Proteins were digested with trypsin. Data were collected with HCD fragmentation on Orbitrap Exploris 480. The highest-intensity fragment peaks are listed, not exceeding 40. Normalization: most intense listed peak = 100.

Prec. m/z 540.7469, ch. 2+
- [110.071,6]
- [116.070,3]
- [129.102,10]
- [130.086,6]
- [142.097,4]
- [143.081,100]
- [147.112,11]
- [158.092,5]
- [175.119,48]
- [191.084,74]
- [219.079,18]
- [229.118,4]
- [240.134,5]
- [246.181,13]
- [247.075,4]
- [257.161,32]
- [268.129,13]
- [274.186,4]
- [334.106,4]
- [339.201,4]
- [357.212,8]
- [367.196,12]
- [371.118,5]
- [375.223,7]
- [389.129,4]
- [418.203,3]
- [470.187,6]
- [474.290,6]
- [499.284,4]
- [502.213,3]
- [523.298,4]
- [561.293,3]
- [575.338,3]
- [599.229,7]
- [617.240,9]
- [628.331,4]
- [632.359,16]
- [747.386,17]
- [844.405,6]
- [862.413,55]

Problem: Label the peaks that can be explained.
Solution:
147.11: y1
246.18: y2
375.22: y3
474.29: y4
575.34: y5
632.36: y6
747.39: y7
862.41: y8
219.08: b2
334.11: b3
129.10: y1-18
130.09: y1-17
357.21: y3-18
844.41: y8-18
191.08: a2
229.12: internal-VE
247.08: internal-MD
389.13: internal-DDGT

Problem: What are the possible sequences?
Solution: SMDDGTVEVK, probability 0.99

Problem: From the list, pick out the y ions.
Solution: y1, y2, y3, y4, y5, y6, y7 and y8.

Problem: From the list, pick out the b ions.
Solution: b2 and b3.

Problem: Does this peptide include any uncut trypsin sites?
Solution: None.

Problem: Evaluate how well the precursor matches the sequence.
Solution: The error is -1.1 ppm relative to the theoretical m/z of 540.7475.